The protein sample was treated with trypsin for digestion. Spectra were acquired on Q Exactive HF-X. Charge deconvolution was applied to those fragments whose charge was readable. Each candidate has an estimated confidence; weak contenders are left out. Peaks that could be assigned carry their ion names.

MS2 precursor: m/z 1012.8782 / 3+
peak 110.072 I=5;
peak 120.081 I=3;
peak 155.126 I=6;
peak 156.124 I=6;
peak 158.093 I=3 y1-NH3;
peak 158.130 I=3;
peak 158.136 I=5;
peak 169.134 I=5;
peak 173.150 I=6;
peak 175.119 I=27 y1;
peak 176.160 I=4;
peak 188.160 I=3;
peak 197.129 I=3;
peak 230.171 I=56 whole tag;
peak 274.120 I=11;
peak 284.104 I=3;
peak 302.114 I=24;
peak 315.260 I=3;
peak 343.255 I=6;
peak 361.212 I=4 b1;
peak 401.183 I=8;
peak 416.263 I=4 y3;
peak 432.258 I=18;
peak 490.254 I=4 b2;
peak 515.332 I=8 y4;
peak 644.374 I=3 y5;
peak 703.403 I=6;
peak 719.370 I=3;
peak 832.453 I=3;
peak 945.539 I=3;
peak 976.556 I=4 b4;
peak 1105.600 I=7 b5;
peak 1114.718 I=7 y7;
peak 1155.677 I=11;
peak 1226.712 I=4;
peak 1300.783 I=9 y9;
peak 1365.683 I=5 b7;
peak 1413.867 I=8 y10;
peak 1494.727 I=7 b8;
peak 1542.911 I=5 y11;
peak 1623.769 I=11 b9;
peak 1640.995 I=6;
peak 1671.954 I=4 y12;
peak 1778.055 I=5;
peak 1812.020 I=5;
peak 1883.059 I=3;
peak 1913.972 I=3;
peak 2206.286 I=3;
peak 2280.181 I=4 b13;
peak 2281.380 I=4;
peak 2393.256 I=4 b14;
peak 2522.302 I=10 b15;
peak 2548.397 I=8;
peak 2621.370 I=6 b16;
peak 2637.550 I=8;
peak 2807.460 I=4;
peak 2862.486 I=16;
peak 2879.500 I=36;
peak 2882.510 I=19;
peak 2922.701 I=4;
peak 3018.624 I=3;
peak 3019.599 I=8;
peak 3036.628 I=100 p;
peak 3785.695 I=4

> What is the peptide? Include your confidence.
(tmt)-MEK(tmt)EEMEEELGEK(tmt)IEVLQR
Confidence: almost certain

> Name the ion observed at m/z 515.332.
m/z 515.332 is labelled y4, which refers to the last 4 residues (VLQR), charge 1+.